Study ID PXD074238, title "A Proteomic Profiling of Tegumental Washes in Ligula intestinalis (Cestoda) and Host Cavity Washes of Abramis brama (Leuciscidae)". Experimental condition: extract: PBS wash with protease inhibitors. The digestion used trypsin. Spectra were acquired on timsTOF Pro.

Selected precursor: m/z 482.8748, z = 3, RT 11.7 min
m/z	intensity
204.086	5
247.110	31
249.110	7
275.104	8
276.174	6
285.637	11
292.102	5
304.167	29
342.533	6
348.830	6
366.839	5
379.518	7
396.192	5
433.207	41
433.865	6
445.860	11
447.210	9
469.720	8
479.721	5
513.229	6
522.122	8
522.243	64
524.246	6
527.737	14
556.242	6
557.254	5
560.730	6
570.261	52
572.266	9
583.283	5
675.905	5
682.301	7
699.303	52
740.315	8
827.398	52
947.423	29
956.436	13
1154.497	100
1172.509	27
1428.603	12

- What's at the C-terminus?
  R, arginine.

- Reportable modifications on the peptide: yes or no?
  Modified: yes (cyclisation to pyroglutamate on the N-terminus).

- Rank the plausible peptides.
  1) (pyro)-QYESEKEHEER 99%

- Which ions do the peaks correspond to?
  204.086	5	none
247.110	31	a2
249.110	7	none
275.104	8	b2
276.174	6	none
285.637	11	y4++
292.102	5	none
304.167	29	y2
342.533	6	none
348.830	6	none
366.839	5	none
379.518	7	none
396.192	5	none
433.207	41	y3
433.865	6	none
445.860	11	none
447.210	9	none
469.720	8	y7-H2O++
479.721	5	none
513.229	6	y8-H2O++
522.122	8	none
522.243	64	y8++
524.246	6	EKEH internal
527.737	14	none
556.242	6	none
557.254	5	none
560.730	6	none
570.261	52	y4
572.266	9	none
583.283	5	none
675.905	5	none
682.301	7	none
699.303	52	y5
740.315	8	none
827.398	52	y6
947.423	29	none
956.436	13	y7
1154.497	100	y9-H2O
1172.509	27	y9
1428.603	12	none